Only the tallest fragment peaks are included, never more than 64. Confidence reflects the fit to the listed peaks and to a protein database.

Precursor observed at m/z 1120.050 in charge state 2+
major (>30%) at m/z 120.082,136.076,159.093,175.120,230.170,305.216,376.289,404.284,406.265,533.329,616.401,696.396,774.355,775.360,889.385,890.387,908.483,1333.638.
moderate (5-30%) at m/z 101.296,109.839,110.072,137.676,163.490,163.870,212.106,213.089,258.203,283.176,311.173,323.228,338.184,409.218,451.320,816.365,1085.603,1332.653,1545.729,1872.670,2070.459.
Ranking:
* [+304.2071]-VEYPDLTIDDSYWYR [0.99]
Modified residues: a TMTpro tag on the N-terminus
Theoretical neutral mass: 2238.0806 Da
Cleavages seen: 8 of 14
Protein: Laminin subunit alpha-2 (Lama2, Q60675)
Organism: Mus musculus
Ions assigned:
mz,ion
136.076,Y immonium
159.093,W immonium
175.120,y1
305.216,tag ion
338.184,y2
376.289,a1
404.284,b1
533.329,b2
696.396,b3
774.355,y5
889.385,y6
908.483,b5

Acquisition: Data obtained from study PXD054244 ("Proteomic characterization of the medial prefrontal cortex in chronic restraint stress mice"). Sample organism: Mus musculus. Experimental condition: material: medial prefrontal cortex. Proteolytic enzyme: trypsin. The experiment used Orbitrap Fusion Lumos as its mass spectrometer.